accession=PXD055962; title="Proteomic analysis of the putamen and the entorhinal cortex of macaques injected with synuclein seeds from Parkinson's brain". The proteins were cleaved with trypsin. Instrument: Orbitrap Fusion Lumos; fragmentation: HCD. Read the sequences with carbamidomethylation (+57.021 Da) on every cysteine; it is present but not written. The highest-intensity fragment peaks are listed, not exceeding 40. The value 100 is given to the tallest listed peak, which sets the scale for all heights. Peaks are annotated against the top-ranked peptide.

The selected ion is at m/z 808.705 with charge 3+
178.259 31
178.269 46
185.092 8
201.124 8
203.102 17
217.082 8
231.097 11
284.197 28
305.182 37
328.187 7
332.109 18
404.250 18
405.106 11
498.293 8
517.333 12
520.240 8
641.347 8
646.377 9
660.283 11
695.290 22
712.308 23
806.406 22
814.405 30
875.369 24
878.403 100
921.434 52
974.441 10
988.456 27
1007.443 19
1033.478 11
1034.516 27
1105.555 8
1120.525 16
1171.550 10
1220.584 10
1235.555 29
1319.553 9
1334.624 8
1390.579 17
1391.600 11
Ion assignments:
y3 +SAK	305.182
y4 +V	404.250
y5 +I	517.333
y6 +E	646.377
y7 +C	806.406
y8 +D	921.434
y9 +L	1034.516
y10 +A	1105.555
y11 +D	1220.584
b6	712.308
b7 +Y	875.369
b8 +L	988.456
b11 +SED	1319.553
b11++	660.283
y2-NH3	201.124
SED internal	332.109
DCE internal	405.106
Ranked matches:
  TE[Methyl]GCHIYLSEDALDCEIVSAK	40%
Precursor neutral mass: 2423.093 Da